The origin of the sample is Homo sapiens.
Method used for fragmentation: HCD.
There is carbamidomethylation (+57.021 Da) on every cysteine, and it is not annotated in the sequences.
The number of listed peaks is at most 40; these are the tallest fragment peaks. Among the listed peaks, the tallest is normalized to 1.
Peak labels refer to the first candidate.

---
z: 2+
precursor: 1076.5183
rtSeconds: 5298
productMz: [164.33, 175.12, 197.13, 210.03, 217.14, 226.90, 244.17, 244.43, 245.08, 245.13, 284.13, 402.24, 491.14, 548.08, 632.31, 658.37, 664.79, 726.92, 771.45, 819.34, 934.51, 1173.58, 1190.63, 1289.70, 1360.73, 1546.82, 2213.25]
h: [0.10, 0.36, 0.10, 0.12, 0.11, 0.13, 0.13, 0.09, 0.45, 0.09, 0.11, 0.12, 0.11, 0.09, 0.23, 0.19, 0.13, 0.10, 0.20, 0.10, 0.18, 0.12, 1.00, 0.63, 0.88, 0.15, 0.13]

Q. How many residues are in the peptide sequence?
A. The peptide is 18 residues long.

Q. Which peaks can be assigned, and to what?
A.
y9 1190.63
y11 1360.73
y10 1289.70
b2 245.08
y1 175.12
y6 771.45
y5 658.37
y7 934.51
y3 402.24
y9-NH3 1173.58
b4 491.14

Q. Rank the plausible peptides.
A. DEMDSTLAVQQYIQQNIR
Confidence: 99%

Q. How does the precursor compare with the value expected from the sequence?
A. Expected m/z 1076.5206; deviation -2.1 ppm.

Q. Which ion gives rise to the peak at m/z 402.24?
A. The peak at m/z 402.24 comes from y3, that is, the last 3 residues (NIR), charge 1+.